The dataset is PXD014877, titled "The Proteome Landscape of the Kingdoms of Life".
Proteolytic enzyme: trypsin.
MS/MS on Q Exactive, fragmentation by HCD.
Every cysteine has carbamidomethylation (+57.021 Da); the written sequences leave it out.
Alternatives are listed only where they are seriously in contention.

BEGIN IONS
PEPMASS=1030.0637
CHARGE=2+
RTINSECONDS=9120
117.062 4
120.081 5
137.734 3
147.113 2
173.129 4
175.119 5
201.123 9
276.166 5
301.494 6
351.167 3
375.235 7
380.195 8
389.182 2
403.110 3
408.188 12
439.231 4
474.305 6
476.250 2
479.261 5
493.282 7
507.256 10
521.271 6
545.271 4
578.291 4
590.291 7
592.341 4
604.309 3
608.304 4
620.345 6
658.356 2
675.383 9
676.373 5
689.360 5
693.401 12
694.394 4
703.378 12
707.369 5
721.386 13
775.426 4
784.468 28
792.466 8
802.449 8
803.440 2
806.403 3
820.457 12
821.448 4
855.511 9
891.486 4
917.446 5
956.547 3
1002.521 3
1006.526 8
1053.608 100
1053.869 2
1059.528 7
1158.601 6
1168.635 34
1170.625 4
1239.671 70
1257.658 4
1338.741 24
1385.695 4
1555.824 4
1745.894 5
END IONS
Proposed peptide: SLLGD[-18.0106]GPVVADPTAPNVVVTR (fairly confident)
Precursor error: +0.9 ppm
Share of listed intensity explained: 68%
Bonds covered: 12 of 20
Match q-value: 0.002
Protein: Rho GDP dissociation inhibitor beta (ARHGDIB, F1NLT8)
Position in protein: 50-70
Organism: Gallus gallus
Measured neutral mass: 2058.113 Da
Residues whose order the peaks leave open: S1-L2, L3-V8, P15-V17
Interpreted peaks: a2 (173.129); y1 (175.119); b2 (201.123); y2 (276.166); D[-18.0106]GPV internal (351.167); y3 (375.235); y4 (474.305); b6-H2O (507.256); b7-H2O (604.309); y12++ (620.345); b8-H2O (703.378); b8 (721.386); y7 (784.468); a9 (792.466); b9-H2O (802.449); b9 (820.457); y8 (855.511); b10 (891.486); y9 (956.547); b11 (1006.526); y10 (1053.608); y11 (1168.635); y12 (1239.671); b14-H2O (1257.658); y13 (1338.741)